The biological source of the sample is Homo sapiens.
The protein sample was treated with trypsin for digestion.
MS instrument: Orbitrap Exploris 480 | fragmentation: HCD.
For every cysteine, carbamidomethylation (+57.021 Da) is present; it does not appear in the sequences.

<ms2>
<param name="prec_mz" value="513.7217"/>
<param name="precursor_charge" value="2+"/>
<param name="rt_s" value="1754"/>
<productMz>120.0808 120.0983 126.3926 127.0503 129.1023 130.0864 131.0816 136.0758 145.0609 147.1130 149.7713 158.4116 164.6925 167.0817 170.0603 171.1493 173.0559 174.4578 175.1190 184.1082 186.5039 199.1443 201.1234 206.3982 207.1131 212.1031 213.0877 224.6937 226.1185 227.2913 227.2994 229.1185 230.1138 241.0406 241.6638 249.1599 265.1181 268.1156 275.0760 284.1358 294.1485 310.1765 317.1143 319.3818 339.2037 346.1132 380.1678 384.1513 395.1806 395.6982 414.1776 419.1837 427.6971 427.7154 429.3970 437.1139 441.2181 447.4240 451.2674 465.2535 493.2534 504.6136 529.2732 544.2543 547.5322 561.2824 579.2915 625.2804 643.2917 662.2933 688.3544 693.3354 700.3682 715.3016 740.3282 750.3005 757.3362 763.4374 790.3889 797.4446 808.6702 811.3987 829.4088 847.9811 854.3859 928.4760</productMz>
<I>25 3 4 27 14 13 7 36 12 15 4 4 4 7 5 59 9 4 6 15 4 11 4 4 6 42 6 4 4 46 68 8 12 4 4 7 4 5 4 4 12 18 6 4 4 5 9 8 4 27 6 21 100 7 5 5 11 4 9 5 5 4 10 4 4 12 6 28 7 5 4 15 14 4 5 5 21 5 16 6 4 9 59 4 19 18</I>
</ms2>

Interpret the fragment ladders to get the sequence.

Neutral precursor mass: 1025.429 Da, from m/z 513.7217 at charge 2+.

For the y series, read from the C-terminus and start from water plus a proton (19.018):
y1 147.1130: +128.0952 = K
y2 294.1485: +147.0355 = M(+15.99)
y3 441.2181: +147.0696 = F
y(n) 643.2917: +202.0736 = maybe A + M, or D + S; order not shown
y(n) 757.3362: +114.0445 = N
y(n) 854.3859: +97.0497 = P
From the last y ion to the intact peptide (MH+): 172.05 = maybe D + G; order not shown

b fragments, read from the N-terminus, starting with one proton (1.007):
b2 173.0559: +172.0486 = maybe D + G; order not shown
b4 384.1513: +211.0954 = maybe N + P; order not shown

Reading, N- to C-terminus: [172.0486]PN[202.0736]FM(ox)K (unresolved stretches are given as masses).

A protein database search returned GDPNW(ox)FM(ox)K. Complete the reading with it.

172.0486 = GD (calculated 172.048)
202.0736 = W(ox) (calculated 202.074)
Whole peptide: calculated 1025.428 Da, measured 1025.429.

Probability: 0.90
Fragment assignments: y6++ at 427.6971 | y4-H2O at 625.2804 | y6-CH4SO++ at 395.6982 | imm F at 120.0808 | y6-NH3++ at 419.1837 | y5 at 757.3362 | y6 at 854.3859 | y6-CH4SO at 790.3889 | y1 at 147.1130 | y5-CH4SO at 693.3354 | y1-H2O at 129.1023 | y1-NH3 at 130.0864 | y2 at 294.1485 | a2 at 145.0609 | y3 at 441.2181 | b2 at 173.0559 | b4 at 384.1513 | y4 at 643.2917 | y4-CH4SO at 579.2915 | int. PNW(ox) at 414.1776